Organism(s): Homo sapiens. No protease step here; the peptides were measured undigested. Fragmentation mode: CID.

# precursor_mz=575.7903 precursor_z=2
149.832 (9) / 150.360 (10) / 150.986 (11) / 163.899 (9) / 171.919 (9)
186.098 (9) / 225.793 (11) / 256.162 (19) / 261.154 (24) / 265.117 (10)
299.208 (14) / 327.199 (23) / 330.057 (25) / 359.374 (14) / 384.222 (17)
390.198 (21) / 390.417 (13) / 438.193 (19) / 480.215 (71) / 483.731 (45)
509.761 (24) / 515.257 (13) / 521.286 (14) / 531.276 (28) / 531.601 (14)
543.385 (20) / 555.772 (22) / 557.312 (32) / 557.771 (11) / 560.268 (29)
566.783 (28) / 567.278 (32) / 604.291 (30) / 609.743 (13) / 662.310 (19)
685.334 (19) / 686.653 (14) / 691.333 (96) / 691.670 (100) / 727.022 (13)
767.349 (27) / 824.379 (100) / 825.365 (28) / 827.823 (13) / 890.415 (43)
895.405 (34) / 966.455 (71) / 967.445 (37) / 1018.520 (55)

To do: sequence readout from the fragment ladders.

The precursor ion at m/z 575.7903 carries charge 2+, so its neutral mass is 1149.566 Da.

y series | from C-terminus | start H2O + H+ (19.018):
y2 261.154: +242.136 = a mass that would fit E + L/I, or K + N
y3 390.198: +129.044 = E
y5 604.291: +214.093 = a mass that would fit D + V
y6 767.349: +163.058 = Y
y7 824.379: +57.030 = G
y8 895.405: +71.026 = A
y9 966.455: +71.050 = A
From the last y ion to the intact peptide (MH+): 184.12 = a mass that would fit A + L/I

b series read N-terminus first; origin at a proton (1.007):
b(n) 256.162: +255.155 = a mass that would fit R + V
b(n) 327.199: +71.037 = A
b(n) 384.222: +57.023 = G
b(n) 662.310: +278.088 = a mass that would fit D + Y, or M + M(+15.99)
b(n) 890.415: +228.105 = a mass that would fit D + L/I, or E + V, or M + P, or N + N
b(n) 1018.520: +128.105 = K
Spacing between the final b ion and MH+ minus water: 114.04 = N

b 662.310 plus y 604.291 differs from the neutral mass plus two protons by 115.02 = D
b 662.310 plus y 390.198 differs from the neutral mass plus two protons by 99.07 = V

Reading, N- to C-terminus: [gap 184.12]AAGYDVEKN (unresolved stretches are given as masses).

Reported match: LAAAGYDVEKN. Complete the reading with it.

184.12 = LA (calculated 184.121)
Calculated mass 1149.567 Da; observed 1149.566 Da.

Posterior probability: 0.99
Labelled peaks: 256.162 b3; 261.154 y2; 299.208 a4; 327.199 b4; 384.222 b5; 390.198 y3; 483.731 y9 2+; 509.761 b10 2+; 566.783 parent-H2O 2+; 567.278 parent-NH3 2+; 604.291 y5; 662.310 b7; 767.349 y6; 824.379 y7; 890.415 b9; 895.405 y8; 966.455 y9; 1018.520 b10